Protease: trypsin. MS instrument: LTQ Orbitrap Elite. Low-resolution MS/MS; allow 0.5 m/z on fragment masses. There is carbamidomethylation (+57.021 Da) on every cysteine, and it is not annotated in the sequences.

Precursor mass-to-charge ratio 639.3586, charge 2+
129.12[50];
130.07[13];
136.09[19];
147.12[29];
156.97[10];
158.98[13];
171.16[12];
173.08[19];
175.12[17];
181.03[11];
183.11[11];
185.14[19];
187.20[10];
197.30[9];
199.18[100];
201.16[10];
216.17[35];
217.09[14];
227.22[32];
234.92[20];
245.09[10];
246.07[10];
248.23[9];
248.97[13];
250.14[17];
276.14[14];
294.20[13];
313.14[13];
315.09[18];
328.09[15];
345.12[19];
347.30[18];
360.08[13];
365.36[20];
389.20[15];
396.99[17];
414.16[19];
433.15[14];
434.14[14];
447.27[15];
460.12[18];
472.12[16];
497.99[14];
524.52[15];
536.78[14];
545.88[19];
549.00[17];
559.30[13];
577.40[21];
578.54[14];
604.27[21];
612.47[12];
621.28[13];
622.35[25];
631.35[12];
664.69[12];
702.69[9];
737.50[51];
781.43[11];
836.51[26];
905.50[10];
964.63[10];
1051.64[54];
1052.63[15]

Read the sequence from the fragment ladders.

The 2+ precursor at m/z 639.3586 corresponds to a neutral mass of 1276.703 Da.

Reading the y ions from the C-terminus, with water plus a proton (19.018) as the start:
y1 147.12: +128.10 = K/Q
y3 347.30: +200.18 = a mass that would fit A + E, or L/I + S, or T + V
y5 622.35: +275.05 = a mass that would fit C(+57.02) + D, or F + K/Q, or K/Q + M(+15.99)
y6 737.50: +115.15 = D
y7 836.51: +99.01 = V
y8 964.63: +128.12 = K/Q
y9 1051.64: +87.01 = S
Gap between the last y ion and the whole peptide (MH+): 226.07 = a mass that would fit E + P, or L/I + L/I

From these steps alone: <gap 226.07>S(K/Q)VD<gap 275.05><gap 200.18>(K/Q).

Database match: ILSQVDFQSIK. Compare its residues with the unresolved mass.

The gap of 226.07 is IL, calculated 226.168.
The gap of 275.05 is FQ, calculated 275.127.
The gap of 200.18 is SI, calculated 200.116.
The peptide's calculated mass is 1276.703 Da.

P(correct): 99%
Interpreted peaks: a2 at 199.18; y9 at 1051.64; y6 at 737.50; y1-H2O at 129.12; b2 at 227.22; y1 at 147.12; y7 at 836.51; y5 at 622.35; y3 at 347.30; y9 13C at 1052.63; y8 at 964.63